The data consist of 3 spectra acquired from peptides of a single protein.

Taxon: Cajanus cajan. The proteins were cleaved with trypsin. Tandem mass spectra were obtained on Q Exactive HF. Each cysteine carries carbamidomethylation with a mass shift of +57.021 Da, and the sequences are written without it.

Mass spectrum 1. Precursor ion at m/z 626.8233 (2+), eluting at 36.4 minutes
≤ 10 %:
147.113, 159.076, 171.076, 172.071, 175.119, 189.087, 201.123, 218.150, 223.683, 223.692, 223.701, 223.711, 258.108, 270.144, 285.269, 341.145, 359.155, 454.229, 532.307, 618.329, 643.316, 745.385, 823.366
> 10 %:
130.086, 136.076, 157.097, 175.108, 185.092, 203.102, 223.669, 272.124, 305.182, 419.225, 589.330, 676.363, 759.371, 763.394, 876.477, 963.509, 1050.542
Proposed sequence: TTSSLSSGLNSAK
Confidence: firm, 99%
Peaks accounted for:
130.086,y1-NH3
147.113,y1
159.076,int. SA
171.076,int. TS-H2O
175.108,a2
185.092,b2-H2O
189.087,int. TS
201.123,y2-NH3
203.102,b2
218.150,y2
272.124,b3-H2O
305.182,y3
359.155,b4-H2O
419.225,y4
532.307,y5
589.330,y6
676.363,y7
745.385,y8-H2O
763.394,y8
876.477,y9
963.509,y10
1050.542,y11

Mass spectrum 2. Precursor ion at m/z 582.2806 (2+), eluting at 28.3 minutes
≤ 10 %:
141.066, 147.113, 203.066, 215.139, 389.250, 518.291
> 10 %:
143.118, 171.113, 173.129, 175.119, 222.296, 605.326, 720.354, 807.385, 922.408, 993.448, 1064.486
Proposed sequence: VAADSDSEITR
Confidence: firm, 99%
Peaks accounted for:
143.118,a2
171.113,b2
175.119,y1
203.066,int. DS
215.139,int. IT
389.250,y3
518.291,y4
605.326,y5
720.354,y6
807.385,y7
922.408,y8
993.448,y9
1064.486,y10

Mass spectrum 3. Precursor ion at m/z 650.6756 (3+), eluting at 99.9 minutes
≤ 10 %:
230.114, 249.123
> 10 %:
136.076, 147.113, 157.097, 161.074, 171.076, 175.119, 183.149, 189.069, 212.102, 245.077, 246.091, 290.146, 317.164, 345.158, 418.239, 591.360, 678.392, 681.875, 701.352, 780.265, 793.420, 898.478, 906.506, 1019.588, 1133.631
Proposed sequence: GMGVVGSTQNILDFIKDR
Confidence: firm, 99%
Peaks accounted for:
157.097,int. GV
161.074,a2
175.119,y1
189.069,b2
212.102,int. TQ-H2O
230.114,int. TQ
246.091,b3
290.146,y2
317.164,a4
345.158,b4
418.239,y3
678.392,y5
681.875,y11²⁺
793.420,y6
906.506,y7
1019.588,y8
1133.631,y9

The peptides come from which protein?
Quinolinate synthase, chloroplastic (KK1_044185, A0A151QWV2).

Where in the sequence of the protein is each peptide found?
VAADSDSEITR (63-73), GMGVVGSTQNILDFIKDR (440-457), TTSSLSSGLNSAK (520-532).

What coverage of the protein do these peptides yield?
Coverage: 42 of 633 residues, 7%.